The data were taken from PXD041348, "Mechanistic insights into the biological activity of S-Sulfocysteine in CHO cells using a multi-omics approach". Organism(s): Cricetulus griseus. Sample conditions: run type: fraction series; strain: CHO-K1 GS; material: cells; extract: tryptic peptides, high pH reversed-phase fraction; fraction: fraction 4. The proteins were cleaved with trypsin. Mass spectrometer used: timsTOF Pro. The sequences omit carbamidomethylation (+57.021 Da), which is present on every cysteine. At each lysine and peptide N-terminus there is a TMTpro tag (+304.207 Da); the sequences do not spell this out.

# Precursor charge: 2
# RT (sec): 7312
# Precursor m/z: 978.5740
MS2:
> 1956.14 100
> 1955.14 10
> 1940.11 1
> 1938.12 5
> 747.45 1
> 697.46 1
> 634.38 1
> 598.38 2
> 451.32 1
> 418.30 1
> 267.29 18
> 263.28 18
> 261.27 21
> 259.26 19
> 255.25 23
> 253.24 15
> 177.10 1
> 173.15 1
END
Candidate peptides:
#1 ISELGAGNGGVVFK (90%)
Modifications: only the fixed ones
Formula: C76[13C]14H148N18[15N]4O25
Theoretical neutral mass: 1955.1337 Da
Matched intensity: 45%
Bonds covered: 6 of 13
Measured neutral mass: 1955.133 Da
Residues whose order the peaks leave open: S2-E3, G5-V11
Peak identities: 418.30 [b(1)], 451.32 [y(1)], 598.38 [y(2)], 634.38 [b(3)], 697.46 [y(3)], 747.45 [b(4)], 1956.14 [p]